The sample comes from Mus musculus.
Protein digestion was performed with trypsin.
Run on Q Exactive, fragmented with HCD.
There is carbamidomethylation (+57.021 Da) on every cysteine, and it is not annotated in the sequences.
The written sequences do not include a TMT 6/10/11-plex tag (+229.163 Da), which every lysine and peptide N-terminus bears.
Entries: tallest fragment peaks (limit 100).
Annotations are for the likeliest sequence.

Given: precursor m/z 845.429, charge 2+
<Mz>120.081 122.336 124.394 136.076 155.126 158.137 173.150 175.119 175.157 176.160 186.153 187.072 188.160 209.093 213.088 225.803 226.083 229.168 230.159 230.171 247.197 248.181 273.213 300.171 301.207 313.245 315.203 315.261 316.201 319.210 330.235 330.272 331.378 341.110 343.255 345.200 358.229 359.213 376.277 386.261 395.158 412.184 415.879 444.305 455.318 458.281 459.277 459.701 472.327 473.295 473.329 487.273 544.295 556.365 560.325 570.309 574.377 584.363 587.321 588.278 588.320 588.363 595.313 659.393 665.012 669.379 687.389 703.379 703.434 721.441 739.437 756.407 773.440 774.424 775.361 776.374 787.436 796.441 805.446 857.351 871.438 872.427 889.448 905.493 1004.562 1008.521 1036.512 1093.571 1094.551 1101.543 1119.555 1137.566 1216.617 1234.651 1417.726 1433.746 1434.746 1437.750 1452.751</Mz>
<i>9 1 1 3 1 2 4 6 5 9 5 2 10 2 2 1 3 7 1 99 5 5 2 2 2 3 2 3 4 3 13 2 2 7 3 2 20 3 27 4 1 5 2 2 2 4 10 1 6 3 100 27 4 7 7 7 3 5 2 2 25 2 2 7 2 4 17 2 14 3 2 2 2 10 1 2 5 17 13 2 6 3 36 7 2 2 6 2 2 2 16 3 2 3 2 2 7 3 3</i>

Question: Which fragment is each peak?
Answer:
* 376.277 = y1
* 473.329 = y2
* 358.229 = b1
* 487.273 = b2
* 588.320 = b3
* 687.389 = b4
* 774.424 = b5
* 889.448 = b6
* 1036.512 = b7
* 455.318 = y2-H2O
* 556.365 = y3-H3PO4
* 703.434 = y4-H3PO4
* 905.493 = y6-H3PO4
* 1004.562 = y7-H3PO4
* 1234.651 = y9-H3PO4
* 570.309 = b3-H2O
* 669.379 = b4-H2O
* 756.407 = b5-H2O
* 871.438 = b6-H2O
* 872.427 = b6-NH3
* 1119.555 = b8-H3PO4
* 1216.617 = b9-H3PO4
* 330.235 = a1
* 459.277 = a2
* 560.325 = a3
* 659.393 = a4
* 1008.521 = a7
* 796.441 = precursor-H3PO4++
* 120.081 = imm. F
* 230.171 = tag ion

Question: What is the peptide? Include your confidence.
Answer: QETVSDFT(ph)PK
Posterior probability: 99%
Runners-up: nothing close